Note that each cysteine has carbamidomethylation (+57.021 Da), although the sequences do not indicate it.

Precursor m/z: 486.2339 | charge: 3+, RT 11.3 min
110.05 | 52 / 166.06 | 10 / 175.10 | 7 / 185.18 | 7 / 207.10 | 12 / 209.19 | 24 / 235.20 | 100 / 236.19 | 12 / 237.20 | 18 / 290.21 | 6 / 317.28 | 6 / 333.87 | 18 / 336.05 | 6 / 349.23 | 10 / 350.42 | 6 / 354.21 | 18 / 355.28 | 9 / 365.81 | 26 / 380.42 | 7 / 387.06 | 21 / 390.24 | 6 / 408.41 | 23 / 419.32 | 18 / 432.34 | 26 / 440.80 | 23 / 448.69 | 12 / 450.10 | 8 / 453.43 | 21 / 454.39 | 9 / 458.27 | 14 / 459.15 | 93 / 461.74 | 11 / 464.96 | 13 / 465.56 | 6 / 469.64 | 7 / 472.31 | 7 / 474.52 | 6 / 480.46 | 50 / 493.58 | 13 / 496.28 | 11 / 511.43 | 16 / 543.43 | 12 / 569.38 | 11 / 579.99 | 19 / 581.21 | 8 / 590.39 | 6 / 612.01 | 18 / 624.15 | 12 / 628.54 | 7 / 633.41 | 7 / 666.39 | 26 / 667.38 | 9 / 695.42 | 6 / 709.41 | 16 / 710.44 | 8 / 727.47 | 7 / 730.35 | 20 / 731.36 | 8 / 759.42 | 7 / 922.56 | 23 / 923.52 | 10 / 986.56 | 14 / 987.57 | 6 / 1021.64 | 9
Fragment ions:
mz,ion
349.23,y3+ +SSR
496.28,y4+ +M(+15.99)
633.41,y5+ +H
317.28,y5++
730.35,y6+ +P
365.81,y6++
458.27,y8++ +GQ
986.56,y9+ +A
543.43,y10++ +V
612.01,y11++ +H
408.41,y11+++
440.80,y12+++ +P
235.20,b2+ +HP
727.47,b7+
354.21,b3-H2O+
709.41,b7-H2O+
472.31,b9-H2O++
207.10,a2+
480.46,precursor-H2O+++
110.05,Imm-H
731.36,y6+ isotope
987.57,y9+ isotope
Putative peptide: HPHVAGQPHM(+15.99)SSR
Conf.: 99%
Elemental formula: C60H93N23O18S; Calculated mass: 1455.6790 Da; Bonds covered: 9 of 12; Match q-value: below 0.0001; Measured neutral mass: 1455.680 Da; Stretches of unproven order: G6-Q7, S11-R13

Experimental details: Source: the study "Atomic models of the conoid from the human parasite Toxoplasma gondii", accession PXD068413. The sample was taken from Toxoplasma gondii. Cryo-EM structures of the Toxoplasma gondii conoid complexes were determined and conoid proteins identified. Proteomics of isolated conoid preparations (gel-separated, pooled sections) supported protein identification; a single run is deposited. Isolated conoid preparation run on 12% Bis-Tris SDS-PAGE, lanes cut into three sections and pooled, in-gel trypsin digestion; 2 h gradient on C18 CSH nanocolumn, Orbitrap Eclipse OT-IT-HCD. Digestion enzyme: trypsin. Data acquired on Orbitrap Eclipse. Expect fragment mass errors of up to 0.5 m/z.